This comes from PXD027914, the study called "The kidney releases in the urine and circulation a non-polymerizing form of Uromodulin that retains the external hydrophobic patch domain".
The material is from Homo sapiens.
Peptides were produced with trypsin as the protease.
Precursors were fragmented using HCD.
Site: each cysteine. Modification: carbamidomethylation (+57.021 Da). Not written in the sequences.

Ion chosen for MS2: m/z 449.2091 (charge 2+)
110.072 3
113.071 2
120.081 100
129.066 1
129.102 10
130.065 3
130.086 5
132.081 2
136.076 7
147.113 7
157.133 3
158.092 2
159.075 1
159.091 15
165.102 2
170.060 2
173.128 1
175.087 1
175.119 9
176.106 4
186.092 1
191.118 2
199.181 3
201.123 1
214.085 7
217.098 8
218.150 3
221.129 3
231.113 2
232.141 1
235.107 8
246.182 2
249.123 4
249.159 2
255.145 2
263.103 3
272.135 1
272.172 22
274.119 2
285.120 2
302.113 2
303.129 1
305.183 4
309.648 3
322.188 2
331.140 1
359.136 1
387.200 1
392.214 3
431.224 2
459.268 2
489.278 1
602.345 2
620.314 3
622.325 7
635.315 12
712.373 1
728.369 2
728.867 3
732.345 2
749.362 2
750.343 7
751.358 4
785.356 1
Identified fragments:
- Imm-F, 120.081
- y1-H2O, 129.102
- y1-NH3, 130.086
- y1, 147.113
- int(SA), 159.075
- Imm-W, 159.091
- y2-NH3, 201.123
- y2, 218.150
- a2, 235.107
- b2, 263.103
- int(DW-CO), 274.119
- int(DW), 302.113
- int(GSSA), 303.129
- y3, 305.183
- y6-NH3++, 309.648
- int(WGS), 331.140
- int(DWG), 359.136
- y4, 392.214
- y5-H2O, 431.224
- y6, 635.315
- y7, 750.343
Sequence: FDWGSSAK 99%
Mods: none
Formula: C41H56N10O13
Explained intensity: 58%
Bond coverage: 6 of 7
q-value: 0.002
Source protein: Lysosomal acid lipase/cholesteryl ester hydrolase (LIPA, P38571)
Position in protein: 308-315